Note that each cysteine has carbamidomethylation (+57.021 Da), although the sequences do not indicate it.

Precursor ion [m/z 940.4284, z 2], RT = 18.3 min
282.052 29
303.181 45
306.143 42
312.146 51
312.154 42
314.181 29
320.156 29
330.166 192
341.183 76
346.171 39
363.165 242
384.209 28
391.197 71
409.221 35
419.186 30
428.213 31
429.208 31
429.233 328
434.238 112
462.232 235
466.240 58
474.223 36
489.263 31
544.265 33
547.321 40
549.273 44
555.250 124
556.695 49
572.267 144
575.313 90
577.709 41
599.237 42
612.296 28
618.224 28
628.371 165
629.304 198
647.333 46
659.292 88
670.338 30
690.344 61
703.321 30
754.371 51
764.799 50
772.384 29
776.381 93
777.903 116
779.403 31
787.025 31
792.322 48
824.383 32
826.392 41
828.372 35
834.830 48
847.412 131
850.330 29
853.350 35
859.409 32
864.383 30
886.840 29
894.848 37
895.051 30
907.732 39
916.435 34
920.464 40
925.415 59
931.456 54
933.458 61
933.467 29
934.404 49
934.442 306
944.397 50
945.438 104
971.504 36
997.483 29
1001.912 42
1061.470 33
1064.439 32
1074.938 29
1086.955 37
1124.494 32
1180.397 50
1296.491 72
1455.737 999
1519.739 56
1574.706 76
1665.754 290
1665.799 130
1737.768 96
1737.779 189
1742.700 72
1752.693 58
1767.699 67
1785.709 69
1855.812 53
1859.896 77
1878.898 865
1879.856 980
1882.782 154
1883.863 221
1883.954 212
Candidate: AAYGVLDEDSMVYYQR - very likely, 90%
Molecular formula: C83H122N20O28S; Share of listed intensity explained: 25%; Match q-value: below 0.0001; Neutral mass: 1878.842 Da; Order not fixed by the main ion series: M11-V12, Q15-R16
Peaks accounted for: {"y2": 303.18, "y3": 466.24, "y4": 629.30, "y6": 859.41, "y8": 1061.47, "y13": 1574.71, "y14": 1737.78, "b3": 306.14, "b4": 363.17, "b5": 462.23, "b6": 575.31, "b7": 690.34, "b9": 934.40, "a5": 434.24, "a6": 547.32, "prec": 1879.86}

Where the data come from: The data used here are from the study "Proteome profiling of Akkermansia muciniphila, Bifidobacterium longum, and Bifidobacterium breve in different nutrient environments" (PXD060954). The biological material was derived from Akkermansia muciniphila ATCC BAA-835. The protease here was trypsin. The instrument was timsTOF Pro.